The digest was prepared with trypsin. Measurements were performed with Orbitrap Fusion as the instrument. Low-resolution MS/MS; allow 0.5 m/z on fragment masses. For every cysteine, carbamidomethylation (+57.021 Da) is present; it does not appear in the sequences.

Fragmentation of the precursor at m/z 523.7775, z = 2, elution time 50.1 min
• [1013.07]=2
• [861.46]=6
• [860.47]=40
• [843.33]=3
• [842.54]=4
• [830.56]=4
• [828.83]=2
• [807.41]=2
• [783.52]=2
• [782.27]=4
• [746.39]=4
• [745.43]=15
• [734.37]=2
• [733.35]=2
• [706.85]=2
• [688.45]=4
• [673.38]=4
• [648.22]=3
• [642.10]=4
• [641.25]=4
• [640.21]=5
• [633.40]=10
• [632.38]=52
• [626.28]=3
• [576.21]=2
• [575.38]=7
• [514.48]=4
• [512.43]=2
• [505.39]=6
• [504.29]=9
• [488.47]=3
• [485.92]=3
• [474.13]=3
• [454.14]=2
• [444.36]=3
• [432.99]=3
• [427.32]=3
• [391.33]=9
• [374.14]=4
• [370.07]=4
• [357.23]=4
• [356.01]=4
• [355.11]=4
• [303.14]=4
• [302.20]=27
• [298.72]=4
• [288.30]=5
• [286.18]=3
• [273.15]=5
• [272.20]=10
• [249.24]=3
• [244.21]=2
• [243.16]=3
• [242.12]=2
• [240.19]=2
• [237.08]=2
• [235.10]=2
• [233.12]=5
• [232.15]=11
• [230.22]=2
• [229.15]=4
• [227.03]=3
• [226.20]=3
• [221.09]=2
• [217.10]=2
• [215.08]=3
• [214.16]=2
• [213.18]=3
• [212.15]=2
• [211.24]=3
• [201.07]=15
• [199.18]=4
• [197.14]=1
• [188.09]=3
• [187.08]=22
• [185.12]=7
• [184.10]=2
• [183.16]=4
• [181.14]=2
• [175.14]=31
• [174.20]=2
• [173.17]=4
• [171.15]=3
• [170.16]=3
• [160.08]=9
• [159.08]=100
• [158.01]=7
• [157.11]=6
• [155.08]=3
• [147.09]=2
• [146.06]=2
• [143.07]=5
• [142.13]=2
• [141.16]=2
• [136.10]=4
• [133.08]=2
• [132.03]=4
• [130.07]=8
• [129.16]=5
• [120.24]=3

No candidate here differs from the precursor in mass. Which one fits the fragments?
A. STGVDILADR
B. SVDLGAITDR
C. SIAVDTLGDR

B, that is, SVDLGAITDR.

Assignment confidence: 99%
Explained peaks: [(175.14, "y1"), (391.33, "y3"), (504.29, "y4"), (575.38, "y5"), (632.38, "y6"), (745.43, "y7"), (860.47, "y8"), (187.08, "b2"), (302.20, "b3"), (157.11, "y1-H2O"), (272.20, "y2-H2O"), (374.14, "y3-NH3"), (842.54, "y8-H2O"), (159.08, "a2"), (576.21, "y5 M+1"), (633.40, "y6 M+1"), (746.39, "y7 M+1"), (861.46, "y8 M+1")]